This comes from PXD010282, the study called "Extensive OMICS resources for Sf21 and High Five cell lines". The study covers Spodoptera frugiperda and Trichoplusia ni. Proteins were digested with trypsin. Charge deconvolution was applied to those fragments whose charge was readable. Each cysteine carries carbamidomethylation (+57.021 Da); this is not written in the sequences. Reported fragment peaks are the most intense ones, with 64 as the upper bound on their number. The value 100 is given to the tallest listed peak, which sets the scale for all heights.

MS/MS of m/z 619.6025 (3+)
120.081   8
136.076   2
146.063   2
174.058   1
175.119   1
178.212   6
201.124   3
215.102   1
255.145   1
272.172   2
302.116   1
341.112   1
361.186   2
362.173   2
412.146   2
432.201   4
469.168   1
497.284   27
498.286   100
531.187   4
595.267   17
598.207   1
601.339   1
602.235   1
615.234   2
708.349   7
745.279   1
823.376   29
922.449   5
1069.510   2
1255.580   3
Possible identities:
- [Acetyl]-MQNDAGEFVDLYCPR | 0.99
Chemical formula: C79H117N21O27S2; Monoisotopic mass: 1855.7869 Da; Backbone bonds with an ion: 12 of 14; Order not shown by the fragments: N3-D4, G6-E7
Peak labels: 120.081 = immonium F | 136.076 = immonium Y | 146.063 = a1 | 174.058 = b1 | 175.119 = y1 | 255.145 = y2-NH3 | 272.172 = y2 | 302.116 = b2 | 362.173 = int. FVD | 432.201 = y3 | 531.187 = b4 | 595.267 = y4 | 708.349 = y5 | 823.376 = y6 | 922.449 = y7 | 1069.510 = y8 | 1255.580 = y10